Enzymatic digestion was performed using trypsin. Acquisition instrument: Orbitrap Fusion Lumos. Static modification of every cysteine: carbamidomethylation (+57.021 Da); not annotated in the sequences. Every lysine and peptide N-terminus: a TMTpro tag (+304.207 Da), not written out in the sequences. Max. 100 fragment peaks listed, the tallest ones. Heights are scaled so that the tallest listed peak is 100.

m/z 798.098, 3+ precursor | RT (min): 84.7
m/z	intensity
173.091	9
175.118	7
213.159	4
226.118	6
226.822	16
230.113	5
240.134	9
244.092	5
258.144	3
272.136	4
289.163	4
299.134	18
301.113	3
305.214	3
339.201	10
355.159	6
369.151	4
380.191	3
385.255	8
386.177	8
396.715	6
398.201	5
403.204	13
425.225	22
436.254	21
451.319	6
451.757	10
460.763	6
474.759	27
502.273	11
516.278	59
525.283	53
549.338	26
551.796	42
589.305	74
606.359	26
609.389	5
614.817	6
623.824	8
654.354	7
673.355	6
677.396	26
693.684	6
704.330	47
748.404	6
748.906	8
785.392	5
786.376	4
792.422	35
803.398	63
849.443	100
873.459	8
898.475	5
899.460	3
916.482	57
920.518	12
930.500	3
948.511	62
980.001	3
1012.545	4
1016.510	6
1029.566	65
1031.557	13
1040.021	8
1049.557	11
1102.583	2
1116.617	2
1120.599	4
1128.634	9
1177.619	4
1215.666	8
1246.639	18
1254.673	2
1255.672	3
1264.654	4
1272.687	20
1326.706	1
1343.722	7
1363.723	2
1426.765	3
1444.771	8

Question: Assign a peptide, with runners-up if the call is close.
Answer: {"MLGADGVTAGSVLLVDSVNNR": "confident"}

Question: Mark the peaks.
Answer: 849.443 b6, 589.305 y5, 1029.566 y9, 803.398 y7, 948.511 b7, 916.482 y8, 704.330 y6, 792.422 b5, 606.359 b3, 549.338 b2, 677.396 b4, 436.254 b1, 1272.687 y12, 1246.639 b11-18, 403.204 y3, 1031.557 b8-18, 920.518 a7, 1049.557 b8, 502.273 y4, 1128.634 y10, 240.134 GVT-18 internal, 173.091 TA internal, 1215.666 y11, 1444.771 y14, 386.177 y3-17, 175.118 y1, 1343.722 y13, 230.113 TAG internal, 244.092 GAD internal, 785.392 y7-18, 898.475 y8-18, 786.376 y7-17, 1120.599 b9, 272.136 y2-17, 1177.619 b10, 1012.545 y9-17, 213.159 VL internal, 1264.654 b11, 289.163 y2, 305.214 intact tag, 1255.672 y12-17, 258.144 GVT internal, 899.460 y8-17, 301.113 GADG internal, 930.500 b7-18, 1426.765 y14-18, 1254.673 y12-18, 1363.723 b12, 1102.583 b9-18, 1326.706 y13-17

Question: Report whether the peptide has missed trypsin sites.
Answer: No site was missed.